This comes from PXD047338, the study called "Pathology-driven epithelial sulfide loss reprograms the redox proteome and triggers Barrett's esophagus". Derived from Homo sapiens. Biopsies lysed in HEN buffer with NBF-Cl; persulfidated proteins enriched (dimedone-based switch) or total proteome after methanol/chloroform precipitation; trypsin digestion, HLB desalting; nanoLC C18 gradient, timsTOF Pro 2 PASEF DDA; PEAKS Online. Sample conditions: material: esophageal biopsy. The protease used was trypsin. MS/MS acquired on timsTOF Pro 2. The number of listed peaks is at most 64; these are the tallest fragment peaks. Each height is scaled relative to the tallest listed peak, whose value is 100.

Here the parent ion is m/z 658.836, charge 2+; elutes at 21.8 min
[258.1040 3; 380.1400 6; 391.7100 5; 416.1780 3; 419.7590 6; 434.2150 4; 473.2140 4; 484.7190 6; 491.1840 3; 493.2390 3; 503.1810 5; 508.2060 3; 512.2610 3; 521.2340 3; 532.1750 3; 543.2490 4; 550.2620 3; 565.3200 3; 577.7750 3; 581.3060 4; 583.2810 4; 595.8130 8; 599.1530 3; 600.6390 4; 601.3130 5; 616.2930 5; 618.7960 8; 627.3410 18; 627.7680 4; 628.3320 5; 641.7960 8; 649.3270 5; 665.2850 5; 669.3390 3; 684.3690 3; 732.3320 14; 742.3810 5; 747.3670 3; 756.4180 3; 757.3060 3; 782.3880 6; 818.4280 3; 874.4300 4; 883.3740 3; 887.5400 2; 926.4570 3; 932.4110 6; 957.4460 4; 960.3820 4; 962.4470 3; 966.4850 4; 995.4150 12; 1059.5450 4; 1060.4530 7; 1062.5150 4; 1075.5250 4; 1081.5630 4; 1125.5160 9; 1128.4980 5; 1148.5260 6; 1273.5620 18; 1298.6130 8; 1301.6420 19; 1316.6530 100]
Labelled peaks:
m/z 782.3880: b7+
m/z 966.4850: b9+
m/z 512.2610: b10++
Candidate: REPVGQDALGM(ox)K
ID confidence: weak, 55%
Competing matches: something unlisted (weak, 45%)
Neutral mass: 1315.657 Da